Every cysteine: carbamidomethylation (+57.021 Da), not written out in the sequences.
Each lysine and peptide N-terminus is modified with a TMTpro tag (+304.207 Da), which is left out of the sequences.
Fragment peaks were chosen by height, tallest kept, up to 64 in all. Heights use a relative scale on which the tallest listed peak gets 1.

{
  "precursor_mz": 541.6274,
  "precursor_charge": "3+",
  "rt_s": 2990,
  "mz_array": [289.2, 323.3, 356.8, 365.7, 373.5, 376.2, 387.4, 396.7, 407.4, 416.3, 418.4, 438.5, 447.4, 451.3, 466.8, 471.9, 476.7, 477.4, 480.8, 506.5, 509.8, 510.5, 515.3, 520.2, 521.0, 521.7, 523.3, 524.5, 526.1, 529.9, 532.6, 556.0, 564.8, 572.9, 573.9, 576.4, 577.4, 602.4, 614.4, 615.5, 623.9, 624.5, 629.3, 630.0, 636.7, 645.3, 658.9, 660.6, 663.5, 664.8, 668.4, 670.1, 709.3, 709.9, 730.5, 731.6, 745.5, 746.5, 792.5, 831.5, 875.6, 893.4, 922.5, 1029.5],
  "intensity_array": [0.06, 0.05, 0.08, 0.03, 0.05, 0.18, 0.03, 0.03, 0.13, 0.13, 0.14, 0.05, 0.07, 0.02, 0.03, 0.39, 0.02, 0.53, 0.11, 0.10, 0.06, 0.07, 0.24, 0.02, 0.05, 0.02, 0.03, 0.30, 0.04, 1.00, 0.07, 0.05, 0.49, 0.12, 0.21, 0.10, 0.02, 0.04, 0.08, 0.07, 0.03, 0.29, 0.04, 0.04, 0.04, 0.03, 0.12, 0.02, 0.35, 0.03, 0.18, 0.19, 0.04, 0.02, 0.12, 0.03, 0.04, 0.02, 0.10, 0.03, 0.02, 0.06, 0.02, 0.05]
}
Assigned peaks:
- y2, 289.2
- y3, 376.2
- y4, 477.4
- y5, 576.4
- y6, 663.5
- y7, 792.5
- y7^2, 396.7
- y8, 893.4
- y8^2, 447.4
- b1, 418.4
- b2, 515.3
- b3, 602.4
- b4, 730.5
- b5, 831.5
- b5^2, 416.3
- b6^2, 480.8
- b7^2, 524.5
- b8^2, 573.9
- b9^2, 624.5
- b6-H2O^2, 471.9
- b8-H2O^2, 564.8
- b10-H2O^2, 658.9
- y5+i, 577.4
- b4+i, 731.6
Best candidate: LPSQTESVTSNR
Confidence in the match: firm, 99%
Formula: C61[13C]7H116N18[15N]2O25 | Monoisotopic mass: 1621.8596 Da | Error: +0.5 ppm | Bonds covered: 10 of 11 | Stretches of unproven order: N11-R12

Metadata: Material from Mus musculus was analysed. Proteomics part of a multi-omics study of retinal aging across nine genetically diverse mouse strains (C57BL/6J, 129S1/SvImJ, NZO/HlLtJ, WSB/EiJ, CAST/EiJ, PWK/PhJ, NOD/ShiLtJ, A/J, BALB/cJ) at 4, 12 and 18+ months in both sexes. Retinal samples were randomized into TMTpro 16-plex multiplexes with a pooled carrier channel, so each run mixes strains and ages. Sample conditions: material: retina; mixed conditions: nine mouse strains at 4, 12 and 18 months, both sexes, plus pooled carrier channel. Protein cleavage by trypsin. Instrument: Orbitrap Eclipse (fragmentation by CID). Expect fragment mass errors of up to 0.5 m/z.